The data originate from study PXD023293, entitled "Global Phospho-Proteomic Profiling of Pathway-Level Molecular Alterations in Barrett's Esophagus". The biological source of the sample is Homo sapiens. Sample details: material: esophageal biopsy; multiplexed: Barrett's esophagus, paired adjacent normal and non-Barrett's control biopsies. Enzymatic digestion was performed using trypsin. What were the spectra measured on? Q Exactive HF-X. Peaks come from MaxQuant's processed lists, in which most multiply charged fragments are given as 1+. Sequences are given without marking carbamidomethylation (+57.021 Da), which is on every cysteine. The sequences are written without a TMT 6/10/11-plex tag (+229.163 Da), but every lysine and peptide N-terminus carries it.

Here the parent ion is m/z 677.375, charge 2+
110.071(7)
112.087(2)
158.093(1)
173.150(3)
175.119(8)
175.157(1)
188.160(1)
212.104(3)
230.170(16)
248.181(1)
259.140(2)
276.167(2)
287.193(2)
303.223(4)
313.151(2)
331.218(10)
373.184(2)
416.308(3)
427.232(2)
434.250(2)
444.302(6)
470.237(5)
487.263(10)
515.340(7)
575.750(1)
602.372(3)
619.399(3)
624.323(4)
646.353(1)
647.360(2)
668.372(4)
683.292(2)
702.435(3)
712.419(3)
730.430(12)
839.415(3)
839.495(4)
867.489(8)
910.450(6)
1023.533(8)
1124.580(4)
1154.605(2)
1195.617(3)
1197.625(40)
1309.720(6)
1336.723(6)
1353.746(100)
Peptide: TIASQHPNTR [0.99]
Elemental formula: C54[13C]4H97N18[15N]O18 | Share of listed intensity explained: 75% | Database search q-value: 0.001 | Precursor neutral mass: 1352.735 Da
Fragment assignments: 175.119 -> y1 +R | 276.167 -> y2 +T | 487.263 -> y4 +PN | 624.323 -> y5 +H | 839.415 -> y7 +SQ | 910.450 -> y8 +A | 1023.533 -> y9 +I | 331.218 -> b1 +T | 444.302 -> b2 +I | 515.340 -> b3 +A | 602.372 -> b4 +S | 730.430 -> b5 +Q | 867.489 -> b6 +H | 434.250 -> b6^2 | 158.093 -> y1-NH3 | 259.140 -> y2-NH3 | 373.184 -> y3-NH3 | 470.237 -> y4-NH3 | 712.419 -> b5-H2O | 303.223 -> a1 | 416.308 -> a2 | 702.435 -> a5 | 839.495 -> a6 | 668.372 -> parent-H2O^2 | 1353.746 -> parent | 313.151 -> int(PNT) | 110.071 -> imm(H) | 112.087 -> imm(R-NH3) | 230.170 -> cleaved tag